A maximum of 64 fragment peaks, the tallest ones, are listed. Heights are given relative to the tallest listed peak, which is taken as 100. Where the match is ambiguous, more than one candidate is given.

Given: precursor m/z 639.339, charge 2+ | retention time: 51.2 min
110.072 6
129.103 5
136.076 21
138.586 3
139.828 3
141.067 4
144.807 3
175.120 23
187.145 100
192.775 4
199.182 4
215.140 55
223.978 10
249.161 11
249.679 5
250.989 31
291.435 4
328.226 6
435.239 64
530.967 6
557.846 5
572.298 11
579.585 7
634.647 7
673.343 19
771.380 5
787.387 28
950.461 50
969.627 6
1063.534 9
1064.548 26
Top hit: TLLYNTHPYR (confidence 99%)
Modified residues: none
Source protein: GPI-anchor transamidase component PIGT (PIGT, Q969N2)
Residues the ladder does not order: T1-L2, P8-Y9
Ion assignments: 110.072 -> H immonium | 136.076 -> Y immonium | 175.120 -> y1 | 187.145 -> a2 | 215.140 -> b2 | 328.226 -> b3 | 435.239 -> y3 | 572.298 -> y4 | 673.343 -> y5 | 787.387 -> y6 | 950.461 -> y7 | 1063.534 -> y8

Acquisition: The analysed material came from Homo sapiens. Peptide fragmentation: HCD.